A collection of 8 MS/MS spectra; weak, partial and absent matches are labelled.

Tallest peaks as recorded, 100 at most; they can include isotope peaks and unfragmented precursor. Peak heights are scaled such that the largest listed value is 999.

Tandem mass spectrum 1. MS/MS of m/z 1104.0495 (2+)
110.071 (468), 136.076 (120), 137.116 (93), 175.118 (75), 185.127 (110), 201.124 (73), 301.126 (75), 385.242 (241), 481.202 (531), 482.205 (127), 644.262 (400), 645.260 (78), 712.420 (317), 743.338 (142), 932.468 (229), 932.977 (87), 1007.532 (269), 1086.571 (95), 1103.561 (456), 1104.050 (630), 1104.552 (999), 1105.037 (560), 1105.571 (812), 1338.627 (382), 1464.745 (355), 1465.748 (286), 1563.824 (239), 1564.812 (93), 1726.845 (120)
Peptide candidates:
- DVEHYVGSDK(+8)EIDVIDVTR(+10), 0.90
Mass error: -1.3 ppm
Annotation: imm. H (110.071) | imm. Y (136.076) | y1 (185.127) | VT internal (201.124) | HY internal (301.126) | y3 (385.242) | b4 (481.202) | b4 13C (482.205) | b5 (644.262) | b5 13C (645.260) | y6 (712.420) | b6 (743.338) | y16 2+ (932.468) | y16 2+ 13C (932.977) | prec 2+ (1104.050) | prec 2+ 13C (1104.552) | y13 (1464.745) | y13 13C (1465.748) | y14 (1563.824)

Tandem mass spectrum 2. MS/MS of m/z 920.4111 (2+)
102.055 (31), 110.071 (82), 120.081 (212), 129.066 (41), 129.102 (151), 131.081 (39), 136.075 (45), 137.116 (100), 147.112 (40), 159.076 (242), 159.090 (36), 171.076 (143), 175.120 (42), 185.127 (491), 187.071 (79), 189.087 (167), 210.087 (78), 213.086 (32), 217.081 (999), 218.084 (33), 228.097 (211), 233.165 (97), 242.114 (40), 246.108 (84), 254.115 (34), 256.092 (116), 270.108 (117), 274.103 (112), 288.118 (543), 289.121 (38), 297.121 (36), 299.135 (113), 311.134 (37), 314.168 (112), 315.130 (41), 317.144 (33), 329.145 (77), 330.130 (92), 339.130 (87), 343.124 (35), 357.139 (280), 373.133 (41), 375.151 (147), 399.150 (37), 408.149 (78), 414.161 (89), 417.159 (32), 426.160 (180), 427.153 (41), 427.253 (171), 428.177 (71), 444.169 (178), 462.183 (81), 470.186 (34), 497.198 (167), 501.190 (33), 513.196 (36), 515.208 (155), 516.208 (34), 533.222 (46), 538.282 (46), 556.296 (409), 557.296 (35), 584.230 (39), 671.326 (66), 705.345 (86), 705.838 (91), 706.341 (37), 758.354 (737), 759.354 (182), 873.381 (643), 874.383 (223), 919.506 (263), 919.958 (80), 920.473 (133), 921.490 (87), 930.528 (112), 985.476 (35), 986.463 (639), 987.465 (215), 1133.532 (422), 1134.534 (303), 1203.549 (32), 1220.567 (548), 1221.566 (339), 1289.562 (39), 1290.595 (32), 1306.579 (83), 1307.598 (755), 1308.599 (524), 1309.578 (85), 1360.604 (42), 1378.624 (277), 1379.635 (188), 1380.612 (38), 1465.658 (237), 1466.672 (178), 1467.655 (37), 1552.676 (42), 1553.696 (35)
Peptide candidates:
- TDASSASSFLDSDELER(+10), 0.99
Mass error: +1.7 ppm
Annotation: imm. E (102.055) | imm. F (120.081) | AS-CO internal (131.081) | AS internal (159.076) | y1 (185.127) | DA internal (187.071) | a2 (189.087) | b2 (217.081) | b2 13C (218.084) | ASS-H2O internal (228.097) | ASS internal (246.108) | DAS-H2O internal (256.092) | b3-H2O (270.108) | DAS internal (274.103) | b3 (288.118) | b3 13C (289.121) | y2 (314.168) | ASSA internal (317.144) | b4-H2O (357.139) | b4 (375.151) | y3 (427.253) | b5-H2O (444.169) | b5 (462.183) | b6-H2O (515.208) | b6-H2O 13C (516.208) | b6 (533.222) | y4-H2O (538.282) | y4 (556.296) | y4 13C (557.296) | y5 (671.326) | y6 (758.354) | y6 13C (759.354) | y7 (873.381) | y7 13C (874.383) | y8 (986.463) | y8 13C (987.465) | y9 (1133.532) | y9 13C (1134.534) | y10-NH3 (1203.549) | y10 (1220.567) | y10 13C (1221.566) | y11 (1307.598) | y11 13C (1308.599) | y12 (1378.624) | y12 13C (1379.635) | y13 (1465.658) | y13 13C (1466.672)

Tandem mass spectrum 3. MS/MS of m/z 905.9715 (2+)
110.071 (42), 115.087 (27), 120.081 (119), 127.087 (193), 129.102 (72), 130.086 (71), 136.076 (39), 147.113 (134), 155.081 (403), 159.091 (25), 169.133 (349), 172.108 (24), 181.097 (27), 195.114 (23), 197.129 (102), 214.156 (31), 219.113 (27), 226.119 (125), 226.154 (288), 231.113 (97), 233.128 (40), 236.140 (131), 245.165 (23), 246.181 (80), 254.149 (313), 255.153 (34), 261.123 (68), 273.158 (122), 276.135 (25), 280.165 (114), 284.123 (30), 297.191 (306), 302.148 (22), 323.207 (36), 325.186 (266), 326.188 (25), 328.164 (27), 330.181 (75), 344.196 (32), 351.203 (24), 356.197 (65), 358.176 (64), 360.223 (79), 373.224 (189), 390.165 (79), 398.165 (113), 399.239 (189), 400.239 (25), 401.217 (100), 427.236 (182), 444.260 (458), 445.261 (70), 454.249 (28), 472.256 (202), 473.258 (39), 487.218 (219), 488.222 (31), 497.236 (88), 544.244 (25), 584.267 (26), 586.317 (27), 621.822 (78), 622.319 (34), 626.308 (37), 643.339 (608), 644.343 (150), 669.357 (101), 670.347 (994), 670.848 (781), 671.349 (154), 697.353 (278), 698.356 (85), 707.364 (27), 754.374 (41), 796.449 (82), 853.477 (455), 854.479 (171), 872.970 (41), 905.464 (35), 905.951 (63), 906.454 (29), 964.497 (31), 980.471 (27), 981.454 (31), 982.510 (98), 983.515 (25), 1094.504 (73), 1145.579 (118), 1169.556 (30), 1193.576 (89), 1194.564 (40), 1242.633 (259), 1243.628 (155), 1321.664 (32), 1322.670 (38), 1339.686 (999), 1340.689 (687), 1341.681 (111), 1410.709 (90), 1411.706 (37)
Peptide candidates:
- GPVFAPPYEPLPE(cam)NVK, 0.75
Annotation: imm. F (120.081) | a2 (127.087) | y1-H2O (129.102) | y1-NH3 (130.086) | imm. Y (136.076) | y1 (147.113) | b2 (155.081) | PV-CO internal (169.133) | PP internal (195.114) | PV internal (197.129) | FA internal (219.113) | a3 (226.154) | PY-CO internal (233.128) | b3-H2O (236.140) | y2 (246.181) | b3 (254.149) | b3 13C (255.153) | PY internal (261.123) | PE(cam) internal (284.123) | PVF internal (344.196) | PPY internal (358.176) | y3 (360.223) | a4 (373.224) | PYE internal (390.165) | PE(cam)N internal (398.165) | b4 (401.217) | a5 (444.260) | a5 13C (445.261) | b5 (472.256) | b5 13C (473.258) | PPYE internal (487.218) | PPYE internal 13C (488.222) | PE(cam)NV internal (497.236) | PPYEP internal (584.267) | y10 2+ (621.822) | y10 2+ 13C (622.319) | y5-NH3 (626.308) | y5 (643.339) | y5 13C (644.343) | y11 2+ (670.347) | y11 2+ 13C (670.848) | y11 2+ 13C2 (671.349) | y12-NH3 2+ (697.353) | y7 (853.477) | y7 13C (854.479) | y8 (982.510) | y8 13C (983.515) | y9 (1145.579) | y10 (1242.633) | y10 13C (1243.628) | y11-H2O (1321.664) | y11-NH3 (1322.670) | y11 (1339.686) | y11 13C (1340.689) | y11 13C2 (1341.681)

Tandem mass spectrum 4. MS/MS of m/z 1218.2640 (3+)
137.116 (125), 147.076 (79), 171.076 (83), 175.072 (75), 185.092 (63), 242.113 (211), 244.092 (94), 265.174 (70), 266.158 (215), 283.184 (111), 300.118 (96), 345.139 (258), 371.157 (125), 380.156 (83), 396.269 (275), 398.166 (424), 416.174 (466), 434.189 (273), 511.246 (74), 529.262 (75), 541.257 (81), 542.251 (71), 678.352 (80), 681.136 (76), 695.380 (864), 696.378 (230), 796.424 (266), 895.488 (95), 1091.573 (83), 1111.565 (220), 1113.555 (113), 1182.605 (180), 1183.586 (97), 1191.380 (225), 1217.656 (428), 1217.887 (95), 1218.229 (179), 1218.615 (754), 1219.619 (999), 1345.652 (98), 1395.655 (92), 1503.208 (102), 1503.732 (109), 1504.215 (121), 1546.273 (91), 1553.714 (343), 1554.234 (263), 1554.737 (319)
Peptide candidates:
- SSSTALTTNVTEQTEK(+8)DGDK(+8)DVFASEVTPSDLQK(+8), 0.90
Mass error: +0.0 ppm
Annotation: y1-H2O (137.116) | a2 (147.076) | b2 (175.072) | PS internal (185.092) | b3-H2O (244.092) | y2-H2O (265.174) | y2-NH3 (266.158) | y2 (283.184) | PSD internal (300.118) | b4-H2O (345.139) | y3 (396.269) | b5-H2O (416.174) | b5 (434.189) | b6-H2O (529.262) | PSDLQ internal (541.257) | y6-NH3 (678.352) | y6 (695.380) | y6 13C (696.378) | y7 (796.424) | y8 (895.488) | y10 (1111.565) | y11 (1182.605) | y27 2+ (1503.208)

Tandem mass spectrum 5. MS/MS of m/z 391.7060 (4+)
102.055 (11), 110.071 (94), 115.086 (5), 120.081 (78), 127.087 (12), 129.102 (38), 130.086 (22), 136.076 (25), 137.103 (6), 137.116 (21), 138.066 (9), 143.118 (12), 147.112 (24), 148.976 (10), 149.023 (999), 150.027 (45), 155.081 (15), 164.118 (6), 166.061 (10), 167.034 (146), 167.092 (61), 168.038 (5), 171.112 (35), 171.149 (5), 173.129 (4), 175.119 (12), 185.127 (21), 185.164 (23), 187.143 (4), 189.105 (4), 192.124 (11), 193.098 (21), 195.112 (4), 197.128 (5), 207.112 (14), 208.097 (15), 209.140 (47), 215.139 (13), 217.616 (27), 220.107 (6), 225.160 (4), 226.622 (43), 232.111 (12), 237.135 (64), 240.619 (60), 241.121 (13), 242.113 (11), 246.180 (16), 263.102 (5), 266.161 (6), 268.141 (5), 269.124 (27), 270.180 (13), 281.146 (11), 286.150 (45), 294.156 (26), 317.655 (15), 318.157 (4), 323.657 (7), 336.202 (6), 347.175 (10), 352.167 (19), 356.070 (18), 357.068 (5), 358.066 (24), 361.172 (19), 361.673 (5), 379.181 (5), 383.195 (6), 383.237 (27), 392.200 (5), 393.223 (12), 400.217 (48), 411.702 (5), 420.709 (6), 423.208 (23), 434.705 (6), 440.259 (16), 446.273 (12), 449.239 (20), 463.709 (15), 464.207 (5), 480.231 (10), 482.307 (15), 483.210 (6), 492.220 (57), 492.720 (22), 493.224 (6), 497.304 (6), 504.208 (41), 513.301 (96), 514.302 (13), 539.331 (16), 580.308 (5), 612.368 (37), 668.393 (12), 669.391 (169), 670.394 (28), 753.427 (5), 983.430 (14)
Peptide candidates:
- ERH(cam)PGSFDVVHVK, 0.60
- ERHPGSFD(cam)VVHVK, 0.05
Annotation (best match): a1 (102.055) | imm. H (110.071) | imm. F (120.081) | y1-H2O (129.102) | y1-NH3 (130.086) | y1 (147.112) | y3 2+ (192.124) | b4 3+ (193.098) | b3 2+ (240.619) | b3 2+ 13C (241.121) | PGS internal (242.113) | y2 (246.180) | b2-H2O (268.141) | b2-NH3 (269.124) | b2 (286.150) | b5 2+ (317.655) | b5 2+ 13C (318.157) | VVH internal (336.202) | b6-H2O 2+ (352.167) | b6 2+ (361.172) | b6 2+ 13C (361.673) | y3 (383.237) | b7 2+ (434.705) | b3 (480.231) | y4 (482.307) | b8-H2O 2+ (483.210) | b8 2+ (492.220) | b8 2+ 13C (492.720) | b8 2+ 13C2 (493.224) | PGSFD internal (504.208) | b8 (983.430)

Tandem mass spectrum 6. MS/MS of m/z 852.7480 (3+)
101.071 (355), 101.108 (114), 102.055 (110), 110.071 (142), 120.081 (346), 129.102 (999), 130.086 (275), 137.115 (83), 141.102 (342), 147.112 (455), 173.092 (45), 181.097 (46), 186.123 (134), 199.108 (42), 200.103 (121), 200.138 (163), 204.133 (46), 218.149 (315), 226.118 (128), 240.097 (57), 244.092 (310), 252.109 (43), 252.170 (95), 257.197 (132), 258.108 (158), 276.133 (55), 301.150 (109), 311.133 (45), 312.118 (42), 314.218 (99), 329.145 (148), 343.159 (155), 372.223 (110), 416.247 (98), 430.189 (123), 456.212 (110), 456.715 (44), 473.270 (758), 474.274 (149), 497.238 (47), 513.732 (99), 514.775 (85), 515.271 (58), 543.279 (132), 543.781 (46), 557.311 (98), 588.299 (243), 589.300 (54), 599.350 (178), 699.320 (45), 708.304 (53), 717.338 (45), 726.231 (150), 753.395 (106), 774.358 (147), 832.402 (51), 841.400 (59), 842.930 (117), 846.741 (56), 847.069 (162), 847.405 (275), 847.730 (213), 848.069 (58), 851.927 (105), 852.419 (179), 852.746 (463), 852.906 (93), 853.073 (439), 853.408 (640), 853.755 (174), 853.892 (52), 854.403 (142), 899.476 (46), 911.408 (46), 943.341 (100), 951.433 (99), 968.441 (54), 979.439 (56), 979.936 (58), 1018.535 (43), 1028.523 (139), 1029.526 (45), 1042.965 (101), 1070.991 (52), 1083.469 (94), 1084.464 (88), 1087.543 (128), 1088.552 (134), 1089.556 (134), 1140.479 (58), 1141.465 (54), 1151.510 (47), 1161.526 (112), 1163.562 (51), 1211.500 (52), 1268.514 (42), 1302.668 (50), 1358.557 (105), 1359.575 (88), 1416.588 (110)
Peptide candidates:
- KKDQVTAQEIFQDNH(cam)EDGPTAK, 0.40
- KKDQVTAQEIFQDNHE(cam)DGPTAK, 0.25
- KKDQVTAQEIFQD(cam)NHEDGPTAK, 0.10
Annotation (best match): imm. Q (101.071) | a1 (101.108) | imm. E (102.055) | imm. H (110.071) | imm. F (120.081) | b2 2+ (129.102) | y1-NH3 (130.086) | y1 (147.112) | TA internal (173.092) | PT-H2O internal (181.097) | PT internal (199.108) | AQ internal (200.103) | y2-H2O (200.138) | y2 (218.149) | QE-H2O internal (240.097) | DQ internal (244.092) | b2 (257.197) | QE internal (258.108) | FQ internal (276.133) | TAQ internal (301.150) | AQE-H2O internal (311.133) | AQE internal (329.145) | DQV internal (343.159) | b3 (372.223) | y4 (416.247) | TAQE internal (430.189) | y8 2+ (456.212) | y8 2+ 13C (456.715) | y5 (473.270) | y5 13C (474.274) | b9 2+ (514.775) | y6 (588.299) | y6 13C (589.300) | b5 (599.350) | y7-H2O (699.320) | y12 2+ (708.304) | y7 (717.338) | prec-H2O 3+ (846.741) | prec-NH3 3+ (847.069) | prec-NH3 3+ 13C (847.405) | prec 3+ (852.746) | prec 3+ 13C (853.073) | prec 3+ 13C2 (853.408) | b8 (899.476) | y8 (911.408) | y17 2+ (979.439) | y17 2+ 13C (979.936) | b9 (1028.523) | b9 13C (1029.526) | b18 2+ (1070.991) | y10 (1140.479) | b20-NH3 2+ (1161.526)

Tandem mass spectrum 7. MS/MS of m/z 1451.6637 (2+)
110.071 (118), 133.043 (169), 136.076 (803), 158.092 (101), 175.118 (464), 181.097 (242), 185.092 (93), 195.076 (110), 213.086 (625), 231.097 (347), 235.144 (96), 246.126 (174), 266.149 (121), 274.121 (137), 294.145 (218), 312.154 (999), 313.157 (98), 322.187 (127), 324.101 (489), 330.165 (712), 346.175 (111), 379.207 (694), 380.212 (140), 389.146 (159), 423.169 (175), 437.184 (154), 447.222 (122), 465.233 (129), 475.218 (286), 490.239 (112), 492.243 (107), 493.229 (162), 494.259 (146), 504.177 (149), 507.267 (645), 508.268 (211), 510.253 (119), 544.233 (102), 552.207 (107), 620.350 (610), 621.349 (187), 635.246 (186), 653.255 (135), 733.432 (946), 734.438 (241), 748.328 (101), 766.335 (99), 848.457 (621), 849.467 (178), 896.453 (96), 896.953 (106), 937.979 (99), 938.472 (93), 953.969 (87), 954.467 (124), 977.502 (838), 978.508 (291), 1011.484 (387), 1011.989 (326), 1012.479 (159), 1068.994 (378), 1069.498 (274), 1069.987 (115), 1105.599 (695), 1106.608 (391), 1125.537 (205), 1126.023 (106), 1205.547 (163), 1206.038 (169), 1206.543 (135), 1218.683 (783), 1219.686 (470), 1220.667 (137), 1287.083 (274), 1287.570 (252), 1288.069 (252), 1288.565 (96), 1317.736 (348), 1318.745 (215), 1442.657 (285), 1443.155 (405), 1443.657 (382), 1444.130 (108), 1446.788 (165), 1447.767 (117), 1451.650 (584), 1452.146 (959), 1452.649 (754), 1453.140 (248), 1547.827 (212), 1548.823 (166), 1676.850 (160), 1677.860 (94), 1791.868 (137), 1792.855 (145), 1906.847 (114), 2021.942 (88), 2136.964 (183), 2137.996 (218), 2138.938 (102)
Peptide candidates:
- ETVYC(cam)LN(deam)DDDETEVLKEDIIQGFR, 0.99
Mass error: -3.4 ppm
Annotation: imm. C(cam) (133.043) | imm. Y (136.076) | y1-NH3 (158.092) | y1 (175.118) | b2-H2O (213.086) | b2 (231.097) | C(cam)L-CO internal (246.126) | C(cam)L internal (274.121) | b3-H2O (312.154) | b3-H2O 13C (313.157) | y2 (322.187) | YC(cam) internal (324.101) | b3 (330.165) | y3 (379.207) | y3 13C (380.212) | C(cam)LN(deam) internal (389.146) | VYC(cam) internal (423.169) | YC(cam)L internal (437.184) | a4 (465.233) | b4-H2O (475.218) | y4-NH3 (490.239) | b4 (493.229) | C(cam)LN(deam)D internal (504.177) | y4 (507.267) | y4 13C (508.268) | YC(cam)LN(deam) internal (552.207) | y5 (620.350) | y5 13C (621.349) | b5-H2O (635.246) | b5 (653.255) | y6 (733.432) | y6 13C (734.438) | b6-H2O (748.328) | b6 (766.335) | y7 (848.457) | y7 13C (849.467) | y15 2+ (896.453) | y15 2+ 13C (896.953) | y16 2+ (953.969) | y16 2+ 13C (954.467) | y8 (977.502) | y8 13C (978.508) | y17 2+ (1011.484) | y17 2+ 13C (1011.989) | y18 2+ (1068.994) | y18 2+ 13C (1069.498) | y9 (1105.599) | y9 13C (1106.608) | y19 2+ (1125.537) | y20 2+ (1205.547) | y10 (1218.683) | y10 13C (1219.686) | y21 2+ (1287.083) | y11 (1317.736) | y11 13C (1318.745) | prec-H2O 2+ (1442.657) | prec-H2O 2+ 13C (1443.155) | prec-H2O 2+ 13C2 (1443.657) | y12 (1446.788) | y13 (1547.827) | y13 13C (1548.823) | y17 (2021.942) | y18 (2136.964)

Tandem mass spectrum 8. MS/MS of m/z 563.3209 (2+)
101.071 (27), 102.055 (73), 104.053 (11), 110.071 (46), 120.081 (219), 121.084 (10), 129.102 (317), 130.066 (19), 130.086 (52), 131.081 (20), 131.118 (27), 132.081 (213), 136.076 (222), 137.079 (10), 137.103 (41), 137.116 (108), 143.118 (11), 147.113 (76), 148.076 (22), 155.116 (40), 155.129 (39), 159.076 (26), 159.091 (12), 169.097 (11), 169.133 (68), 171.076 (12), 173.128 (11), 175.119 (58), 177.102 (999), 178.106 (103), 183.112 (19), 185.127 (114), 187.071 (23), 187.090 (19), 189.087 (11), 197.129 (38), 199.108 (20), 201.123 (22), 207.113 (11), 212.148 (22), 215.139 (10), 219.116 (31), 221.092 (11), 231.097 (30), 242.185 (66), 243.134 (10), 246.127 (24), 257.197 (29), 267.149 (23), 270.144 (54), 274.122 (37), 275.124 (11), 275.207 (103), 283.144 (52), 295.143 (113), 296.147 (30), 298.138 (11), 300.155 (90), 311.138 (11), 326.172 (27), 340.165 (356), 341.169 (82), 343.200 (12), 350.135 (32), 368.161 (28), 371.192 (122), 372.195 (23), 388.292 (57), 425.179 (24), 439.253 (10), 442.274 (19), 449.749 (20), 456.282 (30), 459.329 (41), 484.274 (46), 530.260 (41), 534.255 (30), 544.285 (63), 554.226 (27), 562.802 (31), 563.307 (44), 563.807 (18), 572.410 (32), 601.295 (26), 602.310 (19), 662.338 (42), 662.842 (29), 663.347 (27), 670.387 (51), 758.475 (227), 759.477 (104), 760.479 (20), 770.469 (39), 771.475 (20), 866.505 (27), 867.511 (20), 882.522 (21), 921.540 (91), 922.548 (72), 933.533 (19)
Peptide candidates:
- (cam)-FYGELALKK, 0.85
Mass error: +3.8 ppm
Annotation: imm. E (102.055) | imm. F (120.081) | imm. F 13C (121.084) | y1-H2O (129.102) | y1-NH3 (130.086) | imm. Y (136.076) | imm. Y 13C (137.079) | y1 (147.113) | GE-CO internal (159.076) | a1 (177.102) | a1 13C (178.106) | LA internal (185.127) | GE internal (187.071) | EL-CO internal (215.139) | YG internal (221.092) | LK internal (242.185) | EL internal (243.134) | y2-H2O (257.197) | y2 (275.207) | GEL internal (300.155) | a2 (340.165) | a2 13C (341.169) | YGE internal (350.135) | b2 (368.161) | GELA internal (371.192) | GELA internal 13C (372.195) | y3 (388.292) | b3 (425.179) | y4 (459.329) | b4 (554.226) | y5 (572.410) | y7 (758.475) | y7 13C (759.477) | y7 13C2 (760.479) | y8 (921.540) | y8 13C (922.548)

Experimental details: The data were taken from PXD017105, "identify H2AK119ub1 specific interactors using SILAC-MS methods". In terms of species, the sample is from Homo sapiens. The sample: strain: HEK293T; material: nuclear extract pull-down; extract: mononucleosome pull-down, in-gel digest; bait: H2AK119ub1 mononucleosome and unmodified H2A mononucleosome mixed. The proteins had been digested by trypsin. Acquisition details: instrument Q Exactive, fragmentation HCD.